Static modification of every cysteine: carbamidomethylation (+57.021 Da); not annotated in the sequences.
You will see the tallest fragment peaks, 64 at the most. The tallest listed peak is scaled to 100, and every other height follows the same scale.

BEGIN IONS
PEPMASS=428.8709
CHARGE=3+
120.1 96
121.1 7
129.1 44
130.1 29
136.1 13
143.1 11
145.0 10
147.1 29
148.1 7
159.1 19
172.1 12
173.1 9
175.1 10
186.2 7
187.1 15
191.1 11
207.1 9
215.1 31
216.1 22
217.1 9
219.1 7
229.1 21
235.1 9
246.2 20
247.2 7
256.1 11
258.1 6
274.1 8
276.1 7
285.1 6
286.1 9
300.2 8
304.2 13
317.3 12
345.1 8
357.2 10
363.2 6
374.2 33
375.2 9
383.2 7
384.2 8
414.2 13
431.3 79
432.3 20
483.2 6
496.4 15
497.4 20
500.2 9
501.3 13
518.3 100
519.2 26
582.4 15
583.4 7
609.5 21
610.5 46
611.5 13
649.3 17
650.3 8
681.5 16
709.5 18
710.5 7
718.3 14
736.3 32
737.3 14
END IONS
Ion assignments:
246.2  y_2 +GR[Methyl]
317.3  y_3 +A
374.2  y_4 +G
431.3  y_5 +G
518.3  y_6 +S
649.3  y_7 +M
736.3  y_8 +S
129.1  b_2 +GA
276.1  b_3 +F
363.2  b_4 +S
384.2  b_8^2+
172.1  y_1-17
300.2  y_3-17
357.2  y_4-17
414.2  y_5-17
501.3  y_6-17
258.1  b_3-18
345.1  b_4-18
120.1  F immonium
375.2  y_4 isotope
519.2  y_6 isotope
650.3  y_7 isotope
737.3  y_8 isotope
Best candidate: GAFSSVSMSGGAGR[Methyl] [probable]
Modified residues: methylation on R14
Chemical formula: C52H85N17O19S
Calculated mass: 1283.5928 Da
Mass error: -1.5 ppm
Share of listed intensity explained: 50%
Cleavages seen: 10 of 13
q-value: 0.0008
Protein match: Keratin, type II cytoskeletal 4 (KRT4, P19013)
Taxon: Homo sapiens
Residues the ladder does not order: G1-A2, S5-V6, G13-R14

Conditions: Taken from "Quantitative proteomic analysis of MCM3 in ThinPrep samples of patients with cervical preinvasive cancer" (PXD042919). The sample is from Homo sapiens. Pilot clinical proteomics study testing whether proteins measured in residual ThinPrep cervical cytology samples (notably MCM3 and EVPL) can discriminate women with no lesion (NILM), ASC-US and low-grade lesion or worse (≥LSIL). These runs are the label-free DDA shotgun analyses of individual patient ThinPrep samples, measured in monthly batches on two Orbitrap instruments; targeted PRM was used for quantification. Recorded for this sample: material: cervical cytology cells (ThinPrep liquid-based sample); method: Orbitrap Fusion, DDA. For digestion, trypsin was used. MS2 resolution: low (0.5 m/z tolerance).